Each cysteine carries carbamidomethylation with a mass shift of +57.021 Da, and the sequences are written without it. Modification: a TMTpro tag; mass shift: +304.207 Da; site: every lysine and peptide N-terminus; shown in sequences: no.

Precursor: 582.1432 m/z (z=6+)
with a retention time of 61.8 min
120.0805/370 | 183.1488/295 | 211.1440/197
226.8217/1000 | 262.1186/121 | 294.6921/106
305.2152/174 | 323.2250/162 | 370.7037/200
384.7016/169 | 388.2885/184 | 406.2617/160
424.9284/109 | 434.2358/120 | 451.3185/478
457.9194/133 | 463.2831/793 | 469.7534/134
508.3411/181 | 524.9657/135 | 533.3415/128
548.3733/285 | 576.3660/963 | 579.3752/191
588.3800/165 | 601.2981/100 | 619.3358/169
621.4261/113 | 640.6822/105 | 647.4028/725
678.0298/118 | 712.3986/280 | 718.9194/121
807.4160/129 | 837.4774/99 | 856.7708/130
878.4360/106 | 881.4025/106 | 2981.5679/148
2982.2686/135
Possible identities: {"TGIAPLFNEEQM[Oxidation]TYHYDKHHK": "90%"}
Modified residues: oxidation on M12
Molecular formula: C139[13C]21H242N34[15N]6O44S
Error: -0.6 ppm
Share of listed intensity explained: 56%
Backbone bonds with an ion: 9 of 20
Protein: Superoxide dismutase (sodB, Q6MHD3)
Protein positions: 12-32
Order not shown by the fragments: P5-Y14, H15-Y16, K18-H19
Peak labels:
  120.0805 F immonium
  183.1488 internal-PL-CO
  211.1440 internal-PL
  262.1186 internal-FN
  294.6921 y2^2+
  305.2152 tag ion
  406.2617 b1
  424.9284 y5^3+
  451.3185 y1
  463.2831 b2
  524.9657 y7^3+
  548.3733 a3
  576.3660 b3
  579.3752 y4^2+
  588.3800 y2
  601.2981 internal-PLFNE
  647.4028 b4

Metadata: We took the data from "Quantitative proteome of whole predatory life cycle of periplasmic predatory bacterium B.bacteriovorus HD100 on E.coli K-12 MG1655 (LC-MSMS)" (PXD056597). The sample was taken from Bdellovibrio bacteriovorus HD100. Sample conditions: strain: HD100 and K-12 MG1655; material: cell pellet; genotype: wild type; medium: Ca/HEPES buffer. Protease used: trypsin. Tandem mass spectra were obtained on Orbitrap Fusion Lumos.